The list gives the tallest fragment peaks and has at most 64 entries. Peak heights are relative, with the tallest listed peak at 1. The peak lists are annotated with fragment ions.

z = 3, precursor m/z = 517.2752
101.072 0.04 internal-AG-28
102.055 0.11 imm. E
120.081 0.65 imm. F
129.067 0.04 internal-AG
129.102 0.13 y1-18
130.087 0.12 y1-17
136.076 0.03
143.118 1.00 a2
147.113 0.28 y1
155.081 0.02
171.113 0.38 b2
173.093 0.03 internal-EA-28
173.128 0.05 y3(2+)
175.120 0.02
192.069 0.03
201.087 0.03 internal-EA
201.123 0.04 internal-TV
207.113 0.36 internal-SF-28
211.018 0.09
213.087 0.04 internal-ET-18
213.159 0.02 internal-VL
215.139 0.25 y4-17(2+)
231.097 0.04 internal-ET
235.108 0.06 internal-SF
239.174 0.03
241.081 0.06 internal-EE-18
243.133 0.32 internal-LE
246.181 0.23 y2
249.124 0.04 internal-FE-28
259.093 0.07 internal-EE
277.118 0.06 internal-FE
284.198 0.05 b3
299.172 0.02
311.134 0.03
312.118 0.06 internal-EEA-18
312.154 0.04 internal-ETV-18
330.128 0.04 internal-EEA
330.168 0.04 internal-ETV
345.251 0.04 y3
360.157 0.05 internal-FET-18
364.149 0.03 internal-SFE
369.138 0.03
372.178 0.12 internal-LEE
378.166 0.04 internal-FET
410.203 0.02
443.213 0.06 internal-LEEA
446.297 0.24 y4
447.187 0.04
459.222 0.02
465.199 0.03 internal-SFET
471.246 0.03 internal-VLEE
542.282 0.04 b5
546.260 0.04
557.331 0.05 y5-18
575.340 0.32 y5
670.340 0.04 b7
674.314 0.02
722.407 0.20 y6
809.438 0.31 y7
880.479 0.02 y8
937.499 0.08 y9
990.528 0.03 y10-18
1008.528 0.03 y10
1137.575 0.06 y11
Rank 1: AVLEEAGASFETVVK, firm
Modified residues: none
Molecular formula: C69H112N16O24
Monoisotopic mass: 1548.8035 Da
Explained intensity: 94%
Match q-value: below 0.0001
From protein: 2-iminobutanoate/2-iminopropanoate deaminase (ridA, P37552)
Measured neutral mass: 1548.804 Da

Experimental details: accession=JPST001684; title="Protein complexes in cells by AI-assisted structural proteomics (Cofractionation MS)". The sample comes from Bacillus subtilis subsp. subtilis str. 168. Sample conditions: strain: 168. The protease here was trypsin. Instrument = Q Exactive.